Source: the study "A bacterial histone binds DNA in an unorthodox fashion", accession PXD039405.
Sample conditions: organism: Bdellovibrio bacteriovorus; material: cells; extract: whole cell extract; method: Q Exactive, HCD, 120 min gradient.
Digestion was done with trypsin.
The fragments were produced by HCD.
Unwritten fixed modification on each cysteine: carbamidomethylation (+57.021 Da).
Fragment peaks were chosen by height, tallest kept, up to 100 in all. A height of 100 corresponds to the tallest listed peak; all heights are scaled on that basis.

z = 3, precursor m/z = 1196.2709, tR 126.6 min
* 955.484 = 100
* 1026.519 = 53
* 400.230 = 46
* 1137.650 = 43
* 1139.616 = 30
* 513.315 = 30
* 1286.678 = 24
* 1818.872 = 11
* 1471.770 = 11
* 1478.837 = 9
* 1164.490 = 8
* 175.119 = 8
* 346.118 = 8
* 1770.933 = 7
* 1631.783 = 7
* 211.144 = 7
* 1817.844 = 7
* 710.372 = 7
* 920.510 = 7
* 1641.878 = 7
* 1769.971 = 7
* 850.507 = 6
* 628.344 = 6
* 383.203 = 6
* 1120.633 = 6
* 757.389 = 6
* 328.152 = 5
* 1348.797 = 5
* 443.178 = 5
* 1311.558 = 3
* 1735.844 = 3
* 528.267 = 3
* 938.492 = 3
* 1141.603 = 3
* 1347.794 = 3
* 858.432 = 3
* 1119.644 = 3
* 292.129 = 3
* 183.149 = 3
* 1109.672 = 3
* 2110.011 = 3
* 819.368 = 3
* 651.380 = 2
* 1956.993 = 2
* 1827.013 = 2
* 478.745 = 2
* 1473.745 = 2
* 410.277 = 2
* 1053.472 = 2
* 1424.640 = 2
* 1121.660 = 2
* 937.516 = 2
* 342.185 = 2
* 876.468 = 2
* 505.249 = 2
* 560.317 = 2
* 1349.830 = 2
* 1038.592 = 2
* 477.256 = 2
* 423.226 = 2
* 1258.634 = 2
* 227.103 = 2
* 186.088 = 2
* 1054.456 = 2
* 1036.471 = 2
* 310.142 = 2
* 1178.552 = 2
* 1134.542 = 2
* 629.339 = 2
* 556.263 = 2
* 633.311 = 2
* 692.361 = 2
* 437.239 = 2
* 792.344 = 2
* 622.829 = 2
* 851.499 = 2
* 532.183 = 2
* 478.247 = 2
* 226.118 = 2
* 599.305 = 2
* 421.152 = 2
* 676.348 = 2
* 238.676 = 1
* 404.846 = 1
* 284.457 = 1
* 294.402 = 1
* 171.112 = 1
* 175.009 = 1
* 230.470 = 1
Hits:
* KAPLPETLSTVPLMYQGECGQFLAPTEDIPQR (prob. 0.99)
Mods: only the fixed ones
Molecular formula: C159H252N40O50S2
Matched intensity: 80%
Taxon: Bdellovibrio bacteriovorus
Observed mass: 3585.791 Da
Assignments: 175.119 -> y1, 183.149 -> int(PL-CO), 186.088 -> int(QG), 211.144 -> int(PL), 226.118 -> int(PQ), 227.103 -> int(PE), 292.129 -> int(YQ), 310.142 -> int(PET-H2O), 328.152 -> int(PET), 342.185 -> int(PLM), 346.118 -> int(CGQ), 383.203 -> y3-NH3, 400.230 -> y3, 410.277 -> b4, 437.239 -> int(PLPE), 443.178 -> int(PTED), 478.247 -> y8++, 505.249 -> y9-NH3++, 513.315 -> y4, 528.267 -> int(PETLS), 556.263 -> int(PTEDI), 560.317 -> b11-H2O++, 628.344 -> y5, 633.311 -> int(PLMYQ), 757.389 -> y6, 850.507 -> b8, 858.432 -> y7, 876.468 -> b16-H2O++, 920.510 -> b9-NH3, 955.484 -> y8, 1026.519 -> y9, 1038.592 -> b10, 1119.644 -> b11-H2O, 1120.633 -> b11-NH3, 1137.650 -> b11, 1139.616 -> y10, 1286.678 -> y11, 1347.794 -> b13, 1471.770 -> y13, 1478.837 -> b14, 1631.783 -> y14, 1641.878 -> b15, 1769.971 -> b16, 1817.844 -> y16